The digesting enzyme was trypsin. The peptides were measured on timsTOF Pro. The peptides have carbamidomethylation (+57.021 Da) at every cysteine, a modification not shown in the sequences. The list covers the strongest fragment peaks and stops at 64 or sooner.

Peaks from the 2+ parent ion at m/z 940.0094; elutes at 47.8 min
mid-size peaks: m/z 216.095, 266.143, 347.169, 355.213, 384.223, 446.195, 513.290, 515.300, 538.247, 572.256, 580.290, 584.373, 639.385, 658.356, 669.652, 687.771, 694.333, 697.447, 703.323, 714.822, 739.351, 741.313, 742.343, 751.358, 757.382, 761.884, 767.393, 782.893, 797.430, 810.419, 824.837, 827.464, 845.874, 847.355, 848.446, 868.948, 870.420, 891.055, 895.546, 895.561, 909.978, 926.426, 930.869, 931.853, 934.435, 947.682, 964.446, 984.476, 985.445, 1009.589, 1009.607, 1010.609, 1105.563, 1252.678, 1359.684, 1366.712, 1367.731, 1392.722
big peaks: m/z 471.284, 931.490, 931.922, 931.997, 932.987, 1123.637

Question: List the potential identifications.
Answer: ALTNINENNPTLLNPIK (99%)

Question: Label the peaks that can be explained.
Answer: prec-NH3++ iso1 (931.997) | y4 (471.284) | prec-NH3++ (931.490) | y10 (1123.637) | b5 (513.290) | y8 (895.561) | b9 (984.476) | y12 (1366.712) | y5 (584.373) | b8 (870.420) | y14++ (797.430) | y6 (697.447) | b7-NH3 (739.351) | y9 (1009.607) | y11 (1252.678)

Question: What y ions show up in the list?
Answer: y4, y5, y6, y8, y9, y10, y11, y12 and y14.